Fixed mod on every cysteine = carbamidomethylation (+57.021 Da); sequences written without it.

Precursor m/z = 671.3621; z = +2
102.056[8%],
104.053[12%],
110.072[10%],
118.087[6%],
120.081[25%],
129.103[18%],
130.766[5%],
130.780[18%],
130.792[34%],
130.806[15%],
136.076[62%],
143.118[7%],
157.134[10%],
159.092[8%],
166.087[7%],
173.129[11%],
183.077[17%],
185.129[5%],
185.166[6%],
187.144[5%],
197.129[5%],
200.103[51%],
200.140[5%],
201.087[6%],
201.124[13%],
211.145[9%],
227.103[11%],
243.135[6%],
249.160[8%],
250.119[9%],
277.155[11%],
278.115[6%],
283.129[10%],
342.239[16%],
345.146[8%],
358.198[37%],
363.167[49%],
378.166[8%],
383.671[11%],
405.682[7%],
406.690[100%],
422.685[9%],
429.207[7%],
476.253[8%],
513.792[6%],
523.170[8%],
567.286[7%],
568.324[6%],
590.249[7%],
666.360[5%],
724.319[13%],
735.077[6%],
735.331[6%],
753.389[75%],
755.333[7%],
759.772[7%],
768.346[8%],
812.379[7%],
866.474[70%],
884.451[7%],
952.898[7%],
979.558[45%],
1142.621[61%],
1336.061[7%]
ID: AQYLISQRVTY, confident
Mods: none
Chemical formula: C61H96N16O18
Calculated mass: 1340.7089 Da
Precursor mass error: +0.6 ppm
Intensity explained: 47%
Backbone bonds with an ion: 6 of 10
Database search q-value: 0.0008
Organism: Homo sapiens
Matched peaks:
102.056[8%] "unknown",
104.053[12%] "unknown",
110.072[10%] "unknown",
118.087[6%] "unknown",
120.081[25%] "unknown",
129.103[18%] "unknown",
130.766[5%] "unknown",
130.780[18%] "unknown",
130.792[34%] "unknown",
130.806[15%] "unknown",
136.076[62%] "imm(Y)",
143.118[7%] "unknown",
157.134[10%] "unknown",
159.092[8%] "unknown",
166.087[7%] "unknown",
173.129[11%] "internal IS-28",
183.077[17%] "b2-17",
185.129[5%] "unknown",
185.166[6%] "unknown",
187.144[5%] "unknown",
197.129[5%] "unknown",
200.103[51%] "b2",
200.140[5%] "unknown",
201.087[6%] "unknown",
201.124[13%] "internal IS",
211.145[9%] "unknown",
227.103[11%] "unknown",
243.135[6%] "unknown",
249.160[8%] "internal YL-28",
250.119[9%] "unknown",
277.155[11%] "internal YL",
278.115[6%] "unknown",
283.129[10%] "y2",
342.239[16%] "unknown",
345.146[8%] "unknown",
358.198[37%] "unknown",
363.167[49%] "b3",
378.166[8%] "unknown",
383.671[11%] "unknown",
405.682[7%] "unknown",
406.690[100%] "unknown",
422.685[9%] "unknown",
429.207[7%] "unknown",
476.253[8%] "b4",
513.792[6%] "unknown",
523.170[8%] "unknown",
567.286[7%] "unknown",
568.324[6%] "unknown",
590.249[7%] "unknown",
666.360[5%] "y5",
724.319[13%] "unknown",
735.077[6%] "unknown",
735.331[6%] "unknown",
753.389[75%] "y6",
755.333[7%] "unknown",
759.772[7%] "unknown",
768.346[8%] "unknown",
812.379[7%] "unknown",
866.474[70%] "y7",
884.451[7%] "unknown",
952.898[7%] "unknown",
979.558[45%] "y8",
1142.621[61%] "y9",
1336.061[7%] "unknown"

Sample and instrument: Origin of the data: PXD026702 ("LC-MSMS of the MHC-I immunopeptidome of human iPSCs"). Organism: Homo sapiens. Conditions of this sample: strain: Fibro-iPSC; material: cells; treatment: interferon gamma; dose: 40 ng/mL; time: 72 hours; extract: MHC class I immunoprecipitation (W6/32). The spectra come from peptides that were not subjected to protease digestion. Mass spectrometer used: Q Exactive HF.